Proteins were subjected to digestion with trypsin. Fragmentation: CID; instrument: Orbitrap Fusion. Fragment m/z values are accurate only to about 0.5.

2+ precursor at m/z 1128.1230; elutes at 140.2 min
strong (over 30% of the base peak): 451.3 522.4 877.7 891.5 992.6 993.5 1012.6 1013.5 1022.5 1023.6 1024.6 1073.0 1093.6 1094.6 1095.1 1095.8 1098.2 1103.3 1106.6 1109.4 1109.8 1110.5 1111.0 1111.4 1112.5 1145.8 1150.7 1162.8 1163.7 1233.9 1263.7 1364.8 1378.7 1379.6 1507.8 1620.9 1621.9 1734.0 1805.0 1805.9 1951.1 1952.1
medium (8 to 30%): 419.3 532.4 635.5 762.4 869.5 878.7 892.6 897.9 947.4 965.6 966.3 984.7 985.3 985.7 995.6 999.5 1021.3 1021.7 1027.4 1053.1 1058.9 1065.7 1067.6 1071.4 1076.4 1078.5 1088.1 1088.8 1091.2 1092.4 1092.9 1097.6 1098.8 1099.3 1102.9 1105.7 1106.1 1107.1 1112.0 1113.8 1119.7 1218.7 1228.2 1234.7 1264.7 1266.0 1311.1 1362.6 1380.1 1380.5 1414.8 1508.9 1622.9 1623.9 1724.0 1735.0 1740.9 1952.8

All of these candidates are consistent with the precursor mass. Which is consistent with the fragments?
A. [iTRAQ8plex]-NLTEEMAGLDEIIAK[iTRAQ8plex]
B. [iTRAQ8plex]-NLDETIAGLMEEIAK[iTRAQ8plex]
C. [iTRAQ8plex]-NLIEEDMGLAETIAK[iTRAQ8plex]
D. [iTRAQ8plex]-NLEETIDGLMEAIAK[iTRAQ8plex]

A = [iTRAQ8plex]-NLTEEMAGLDEIIAK[iTRAQ8plex]. Matched fragment ions of the b and y series: 24 for A, 14 for B, 10 for C and 13 for D.

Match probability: 99%
What each peak is: {"b1": 419.3, "y1": 451.3, "y2": 522.4, "b2": 532.4, "y3": 635.5, "b4": 762.4, "y5": 877.7, "y5 M+1": 878.7, "b5": 891.5, "b5 M+1": 892.6, "y6": 992.6, "b6": 1022.5, "b7": 1093.6, "b7 M+1": 1094.6, "y7": 1105.7, "b8": 1150.7, "y8": 1162.8, "y8 M+1": 1163.7, "y9": 1233.9, "b9": 1263.7, "b9 M+1": 1264.7, "y10": 1364.8, "b10": 1378.7, "b10 M+1": 1379.6, "b11": 1507.8, "b11 M+1": 1508.9, "b12": 1620.9, "b12 M+1": 1621.9, "y12": 1622.9, "y12 M+1": 1623.9, "y13": 1724.0, "b13": 1734.0, "b13 M+1": 1735.0, "b14": 1805.0, "b14 M+1": 1805.9}